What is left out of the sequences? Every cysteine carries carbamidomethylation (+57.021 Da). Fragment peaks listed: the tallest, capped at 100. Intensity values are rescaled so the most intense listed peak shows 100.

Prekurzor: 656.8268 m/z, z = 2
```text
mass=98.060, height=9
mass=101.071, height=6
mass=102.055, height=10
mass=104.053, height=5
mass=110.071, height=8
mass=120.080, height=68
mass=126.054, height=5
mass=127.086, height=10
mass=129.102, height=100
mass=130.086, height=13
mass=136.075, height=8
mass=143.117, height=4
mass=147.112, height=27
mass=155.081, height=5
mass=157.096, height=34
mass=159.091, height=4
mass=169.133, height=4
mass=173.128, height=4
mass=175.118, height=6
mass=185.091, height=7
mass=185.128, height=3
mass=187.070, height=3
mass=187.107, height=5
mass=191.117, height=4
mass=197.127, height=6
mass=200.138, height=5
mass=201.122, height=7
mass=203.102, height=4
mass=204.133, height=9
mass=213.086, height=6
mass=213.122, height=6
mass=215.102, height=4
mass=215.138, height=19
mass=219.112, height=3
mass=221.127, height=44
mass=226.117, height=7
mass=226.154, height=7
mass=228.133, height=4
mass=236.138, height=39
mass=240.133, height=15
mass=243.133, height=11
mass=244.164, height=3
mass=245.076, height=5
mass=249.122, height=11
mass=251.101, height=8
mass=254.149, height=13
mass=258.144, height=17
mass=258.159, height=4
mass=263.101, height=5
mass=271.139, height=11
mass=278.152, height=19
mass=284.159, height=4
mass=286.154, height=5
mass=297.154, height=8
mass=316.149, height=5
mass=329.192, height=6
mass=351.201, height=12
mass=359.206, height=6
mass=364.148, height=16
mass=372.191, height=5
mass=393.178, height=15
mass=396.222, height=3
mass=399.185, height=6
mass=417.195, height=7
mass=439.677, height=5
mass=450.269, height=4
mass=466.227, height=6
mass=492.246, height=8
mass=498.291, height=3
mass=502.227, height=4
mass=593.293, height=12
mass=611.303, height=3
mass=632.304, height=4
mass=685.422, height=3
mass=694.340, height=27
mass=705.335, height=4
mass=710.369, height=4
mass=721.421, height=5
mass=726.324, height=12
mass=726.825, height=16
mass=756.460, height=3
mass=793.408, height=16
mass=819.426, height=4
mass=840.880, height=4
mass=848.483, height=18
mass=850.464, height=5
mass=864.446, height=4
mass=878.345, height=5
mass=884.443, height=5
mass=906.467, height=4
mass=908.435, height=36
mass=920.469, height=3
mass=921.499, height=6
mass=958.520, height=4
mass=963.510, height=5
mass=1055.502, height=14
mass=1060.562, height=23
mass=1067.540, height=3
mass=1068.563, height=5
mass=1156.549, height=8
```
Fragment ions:
147.112: y1 +K
278.152: y2 +M
393.178: y3 +D
492.246: y4 +V
593.293: y5 +T
694.340: y6 +T
793.408: y7 +V
908.435: y8 +D
1055.502: y9 +F
1156.549: y10 +T
157.096: b2 +GV
258.144: b3 +T
920.469: b9
130.086: y1-NH3
240.133: b3-H2O
502.227: b5-H2O
129.102: a2
173.128: VT-CO internal
185.091: TT-H2O internal
187.107: DV-CO internal
201.122: VT internal
203.102: TT internal
215.102: DV internal
221.127: TF-CO internal
249.122: TF internal
263.101: FD internal
316.149: DVT internal
364.148: TFD internal
417.195: DVTT internal
104.053: imm M
120.080: imm F
Plausible peptides:
  GVTFDVTTVDMK: 0.99
Modifications: none | Chemical formula: C57H93N13O20S | Monoisotopic mass: 1311.6381 Da | Explained intensity: 54% | Cleavages seen: 10 of 11 | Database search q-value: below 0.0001 | Species: Sparus aurata | Precursor neutral mass: 1311.639 Da | Stretches of unproven order: G1-V2

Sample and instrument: In terms of species, the sample is from Sparus aurata. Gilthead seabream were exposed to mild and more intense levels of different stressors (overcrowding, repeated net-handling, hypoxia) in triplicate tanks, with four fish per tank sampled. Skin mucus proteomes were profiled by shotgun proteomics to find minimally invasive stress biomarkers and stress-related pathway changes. Sample conditions: material: skin mucus; treatment: hypoxia. The digest was prepared with trypsin. The spectra were recorded on Q Exactive.